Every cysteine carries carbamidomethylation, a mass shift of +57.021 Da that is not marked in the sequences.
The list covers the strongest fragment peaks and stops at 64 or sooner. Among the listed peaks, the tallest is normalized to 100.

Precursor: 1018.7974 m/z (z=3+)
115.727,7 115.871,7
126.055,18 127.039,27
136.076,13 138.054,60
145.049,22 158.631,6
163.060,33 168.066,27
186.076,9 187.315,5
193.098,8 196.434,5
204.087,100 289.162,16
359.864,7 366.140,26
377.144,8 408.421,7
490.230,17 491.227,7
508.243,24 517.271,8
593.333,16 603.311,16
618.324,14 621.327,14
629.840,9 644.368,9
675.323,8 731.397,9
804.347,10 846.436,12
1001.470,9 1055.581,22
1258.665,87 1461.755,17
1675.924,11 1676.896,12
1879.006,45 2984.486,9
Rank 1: LSYSGIPLN[Glycan:HexNAc2Hex6]LTLDNR
Assignment confidence: fairly high
PTMs: an N-glycan of composition HexNAc2Hex6 on N9; Calculated mass: 3053.3698 Da; Bond coverage: 6 of 14; Species: Rattus norvegicus; Precursor neutral mass: 3053.370 Da; Order not shown by the fragments: L1-G5, P7-N9, L12-D13, N14-R15
Identified fragments:
* 289.16 = y2+
* 517.27 = y4+
* 618.32 = y5+
* 731.40 = y6+
* 1055.58 = y9+
* 508.24 = b5+
* 621.33 = b6+
* 490.23 = b5-H2O+
* 603.31 = b6-H2O+
* 593.33 = a6+
* 138.05 = oxonium HexNAc fragment
* 168.07 = oxonium HexNAc-2H2O
* 186.08 = oxonium HexNAc-H2O
* 204.09 = oxonium HexNAc
* 366.14 = oxonium HexHexNAc
* 1675.92 = Y0+
* 1879.01 = Y1+
* 136.08 = imm. Y

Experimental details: The biological material was derived from Rattus norvegicus. Enzymatic digestion was performed using trypsin. Spectra were acquired by HCD fragmentation; the instrument was Orbitrap Exploris 480.